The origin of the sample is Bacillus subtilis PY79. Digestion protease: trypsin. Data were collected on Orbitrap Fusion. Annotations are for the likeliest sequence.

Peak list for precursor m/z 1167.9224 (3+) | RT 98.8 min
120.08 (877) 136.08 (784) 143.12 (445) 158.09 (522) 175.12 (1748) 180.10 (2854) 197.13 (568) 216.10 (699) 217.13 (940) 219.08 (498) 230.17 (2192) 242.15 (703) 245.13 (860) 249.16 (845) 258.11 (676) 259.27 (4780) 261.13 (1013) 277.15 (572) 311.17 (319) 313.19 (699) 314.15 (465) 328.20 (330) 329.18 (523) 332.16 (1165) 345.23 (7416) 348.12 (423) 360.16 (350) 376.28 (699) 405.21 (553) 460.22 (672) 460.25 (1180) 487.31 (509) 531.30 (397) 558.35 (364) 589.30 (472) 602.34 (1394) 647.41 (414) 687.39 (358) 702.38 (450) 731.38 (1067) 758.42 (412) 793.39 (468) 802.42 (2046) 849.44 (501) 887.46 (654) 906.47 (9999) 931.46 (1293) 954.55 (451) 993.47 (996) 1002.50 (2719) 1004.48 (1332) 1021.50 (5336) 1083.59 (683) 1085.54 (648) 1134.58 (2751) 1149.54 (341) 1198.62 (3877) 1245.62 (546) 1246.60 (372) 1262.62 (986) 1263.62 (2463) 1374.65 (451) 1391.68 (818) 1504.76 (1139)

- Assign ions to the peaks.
  y1 +R at 175.12; y3 +GL at 345.23; y4 +D at 460.25; y5 +E at 589.30; y6 +I at 702.38; y7 +F at 849.44; y8 +G at 906.47; y9 +D at 1021.50; y10 +I at 1134.58; y11 +E at 1263.62; y12 +Q at 1391.68; y13 +L at 1504.76; b2 +LM[Oxidation] at 261.13; b3 +A at 332.16; b9 at 1262.62; y1-NH3 at 158.09; y3-NH3 at 328.20; y9-NH3 at 1004.48; y11-H2O at 1245.62; y11-NH3 at 1246.60; y12-NH3 at 1374.65; b2-CH4SO at 197.13; b3-H2O at 314.15; b7-CH4SO at 954.55; b8-CH4SO at 1083.59; b9-CH4SO at 1198.62; int SQ at 216.10; int PF-CO at 217.13; int M[Oxidation]A at 219.08; int QL at 242.15; int PF at 245.13; int LY-CO at 249.16; int QE at 258.11; int LY at 277.15; int SQL-H2O at 311.17; int SQL at 329.18; int M[Oxidation]AE at 348.12; int DPF at 360.16; int QLY at 405.21; int PFSQ at 460.22; int EK[TMT6plex] at 487.31; int AEK[TMT6plex] at 558.35; int K[TMT6plex]ED at 602.34; int EAEK[TMT6plex] at 687.39; int EK[TMT6plex]ED at 731.38; immonium F at 120.08; immonium Y at 136.08; intact tag at 230.17

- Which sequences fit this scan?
  LM[Oxidation]AEAEK[TMT6plex]EDPFSQLYLQEIDGFIEDGLR
Probability: 0.99

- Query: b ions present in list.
  b2, b3 and b9.